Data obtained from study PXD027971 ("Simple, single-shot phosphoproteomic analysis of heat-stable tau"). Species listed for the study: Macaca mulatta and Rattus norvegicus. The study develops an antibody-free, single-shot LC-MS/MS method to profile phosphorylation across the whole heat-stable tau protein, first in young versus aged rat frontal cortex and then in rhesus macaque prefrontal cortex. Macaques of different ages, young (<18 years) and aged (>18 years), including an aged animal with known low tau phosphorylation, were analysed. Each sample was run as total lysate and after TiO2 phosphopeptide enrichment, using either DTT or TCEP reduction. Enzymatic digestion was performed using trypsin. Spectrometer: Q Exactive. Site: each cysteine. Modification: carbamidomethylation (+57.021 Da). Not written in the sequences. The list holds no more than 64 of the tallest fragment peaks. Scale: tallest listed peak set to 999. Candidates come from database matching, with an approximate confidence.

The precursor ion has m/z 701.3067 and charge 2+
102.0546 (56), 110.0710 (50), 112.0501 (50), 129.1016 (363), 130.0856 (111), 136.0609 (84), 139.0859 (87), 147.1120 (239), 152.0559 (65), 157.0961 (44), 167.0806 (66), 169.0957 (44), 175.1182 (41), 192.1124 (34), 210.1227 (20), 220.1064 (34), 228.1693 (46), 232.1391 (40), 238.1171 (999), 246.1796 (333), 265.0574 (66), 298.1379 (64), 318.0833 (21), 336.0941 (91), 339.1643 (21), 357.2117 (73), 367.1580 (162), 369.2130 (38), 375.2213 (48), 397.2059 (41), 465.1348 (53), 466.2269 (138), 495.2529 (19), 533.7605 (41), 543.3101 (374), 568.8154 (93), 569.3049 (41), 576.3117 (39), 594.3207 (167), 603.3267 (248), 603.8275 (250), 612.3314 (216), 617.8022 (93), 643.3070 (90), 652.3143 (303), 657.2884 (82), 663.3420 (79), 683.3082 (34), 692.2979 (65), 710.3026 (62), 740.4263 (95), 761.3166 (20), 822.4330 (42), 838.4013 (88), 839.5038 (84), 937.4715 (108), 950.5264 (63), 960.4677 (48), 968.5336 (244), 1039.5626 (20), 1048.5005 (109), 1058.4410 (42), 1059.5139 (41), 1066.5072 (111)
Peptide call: S(+79.97)PAEVKS(+79.97)PAEVK
Confidence in the match: confident
Modified residues: phosphorylation on S1 and phosphorylation on S7
Elemental formula: C54H94N14O25P2
Calculated monoisotopic mass: 1400.5990 Da
Intensity explained: 75%
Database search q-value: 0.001
Measured neutral mass: 1400.599 Da
Order not fixed by the main ion series: P8-A9
Identified fragments:
102.0546: Imm-E
129.1016: y1-H2O
130.0856: y1-NH3
147.1120: y1
167.0806: b2-H3PO4
169.0957: PA internal
228.1693: y2-H2O
238.1171: b3-H3PO4
246.1796: y2
265.0574: b2
298.1379: PAE internal
318.0833: b3-H2O
336.0941: b3
357.2117: y3-H2O
367.1580: b4-H3PO4
375.2213: y3
397.2059: PAEV internal
465.1348: b4
466.2269: b5-H3PO4
533.7605: y9(2+)
543.3101: y5
568.8154: y11-H3PO4(2+)
594.3207: b6-H3PO4
612.3314: y6-H3PO4
617.8022: y11(2+)
652.3143: precursor-H3PO4(2+)
692.2979: b6
710.3026: y6
740.4263: y7-H3PO4
761.3166: b7-H3PO4
838.4013: y7
937.4715: y8
968.5336: y9-H3PO4
1039.5626: y10-H3PO4
1048.5005: y9-H2O
1058.4410: b10-H3PO4
1066.5072: y9